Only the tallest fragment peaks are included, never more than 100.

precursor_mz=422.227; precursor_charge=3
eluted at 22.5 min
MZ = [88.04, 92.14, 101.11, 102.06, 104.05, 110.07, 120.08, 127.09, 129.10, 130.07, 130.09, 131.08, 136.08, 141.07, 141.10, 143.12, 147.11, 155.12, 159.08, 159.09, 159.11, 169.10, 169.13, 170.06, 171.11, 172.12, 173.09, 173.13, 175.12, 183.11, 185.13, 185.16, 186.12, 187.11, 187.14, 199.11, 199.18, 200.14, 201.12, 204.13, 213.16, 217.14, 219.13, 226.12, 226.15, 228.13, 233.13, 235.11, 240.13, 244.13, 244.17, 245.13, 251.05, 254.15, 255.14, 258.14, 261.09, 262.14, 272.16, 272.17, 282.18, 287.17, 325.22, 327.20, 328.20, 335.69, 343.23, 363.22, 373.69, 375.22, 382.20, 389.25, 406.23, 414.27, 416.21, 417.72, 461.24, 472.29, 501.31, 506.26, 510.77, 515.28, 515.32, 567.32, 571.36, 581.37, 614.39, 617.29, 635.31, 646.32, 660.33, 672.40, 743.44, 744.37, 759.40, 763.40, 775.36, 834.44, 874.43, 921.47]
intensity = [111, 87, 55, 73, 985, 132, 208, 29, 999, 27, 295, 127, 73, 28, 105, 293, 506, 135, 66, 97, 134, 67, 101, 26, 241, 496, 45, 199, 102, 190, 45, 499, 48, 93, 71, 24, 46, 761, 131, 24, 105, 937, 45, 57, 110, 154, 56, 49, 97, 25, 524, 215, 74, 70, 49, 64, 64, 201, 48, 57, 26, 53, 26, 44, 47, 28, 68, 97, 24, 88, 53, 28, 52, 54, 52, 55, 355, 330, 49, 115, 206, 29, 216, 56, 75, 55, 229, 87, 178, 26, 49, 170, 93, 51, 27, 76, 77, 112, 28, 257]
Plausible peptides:
1) MLVSAKEMLDK [high, 99%]
Modifications: none; Backbone bonds with an ion: 10 of 10; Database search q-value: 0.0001; Protein: Fructose-1,6-bisphosphate aldolase, class II (fba, C7G5D8); Location: 1-11; Neutral mass: 1263.659 Da; Residues the ladder does not order: none
Fragment matches: D immonium at 88.04; K immonium at 101.11; E immonium at 102.06; M immonium at 104.05; y1-18 at 129.10; y1-17 at 130.09; y1 at 147.11; a2 at 217.14; internal VSA-18 at 240.13; y2-18 at 244.13; b2 at 245.13; internal VSA at 258.14; y2 at 262.14; internal SAK at 287.17; y6-17^2 at 373.69; y3 at 375.22; y6^2 at 382.20; internal SAKE at 416.21; y7^2 at 417.72; y8^2 at 461.24; y4 at 506.26; y9^2 at 510.77; y10^2 at 567.32; y5-18 at 617.29; y5 at 635.31; y6 at 763.40; y7 at 834.44; y8 at 921.47

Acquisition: The material is from Roseburia intestinalis L1-82. The sample: strain: L1-82; genome: PRJNA30005; medium: YCFA with 0.5% glucose; time: mid-exponential phase. The proteins had been digested by trypsin. The fragmentation method was HCD, and the measurements were made on Q Exactive.